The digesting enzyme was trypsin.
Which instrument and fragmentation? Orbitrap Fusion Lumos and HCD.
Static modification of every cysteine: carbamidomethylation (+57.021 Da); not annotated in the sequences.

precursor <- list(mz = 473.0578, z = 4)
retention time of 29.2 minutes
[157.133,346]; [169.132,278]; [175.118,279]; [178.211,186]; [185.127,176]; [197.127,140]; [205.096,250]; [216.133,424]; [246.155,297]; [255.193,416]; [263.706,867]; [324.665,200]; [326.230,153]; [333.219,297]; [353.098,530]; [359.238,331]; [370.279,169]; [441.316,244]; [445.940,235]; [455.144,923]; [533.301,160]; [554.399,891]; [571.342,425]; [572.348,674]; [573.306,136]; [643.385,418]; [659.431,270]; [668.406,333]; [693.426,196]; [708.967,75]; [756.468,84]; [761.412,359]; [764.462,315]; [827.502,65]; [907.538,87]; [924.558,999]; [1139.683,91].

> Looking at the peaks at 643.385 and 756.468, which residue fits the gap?
The gap equals 113.083 and corresponds to leucine or isoleucine (L/I), which has a residue mass of 113.084.

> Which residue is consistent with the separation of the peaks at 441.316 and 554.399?
The residue matching the gap of 113.083 is leucine or isoleucine (L/I), residue mass 113.084.

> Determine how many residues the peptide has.
18 residues.

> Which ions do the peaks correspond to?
{"175.118": "y(1) +R", "246.155": "y(2) +A", "359.238": "y(3) +L", "572.348": "y(5) +VN", "643.385": "y(6) +A", "756.468": "y(7) +I", "827.502": "y(8) +A", "924.558": "y(9) +P", "1139.683": "y(11) +SK", "668.406": "y(13)(2+) +PV", "445.940": "y(13)(3+)", "370.279": "b(3) +KKI", "441.316": "b(4) +A", "554.399": "b(5) +I", "326.230": "b(6)(2+) +P", "659.431": "b(13)(2+)", "708.967": "b(14)(2+) +V", "907.538": "y(9)-17", "157.133": "internal IA-28", "169.132": "internal PV-28", "185.127": "internal IA", "197.127": "internal PV", "216.133": "internal SK"}

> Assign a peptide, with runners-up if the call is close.
KKIAIPVSKPAIAVNLAR
Estimated probability: 99%

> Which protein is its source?
Galactofuranosyltransferase GlfT2 (glfT2, A0R628), residues 520 to 537.

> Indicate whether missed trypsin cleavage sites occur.
Yes; the enzyme missed 2, after K1 and K2.

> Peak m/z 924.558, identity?
The peak at m/z 924.558 belongs to y(9), i.e. the last 9 residues (PAIAVNLAR), charge 1+.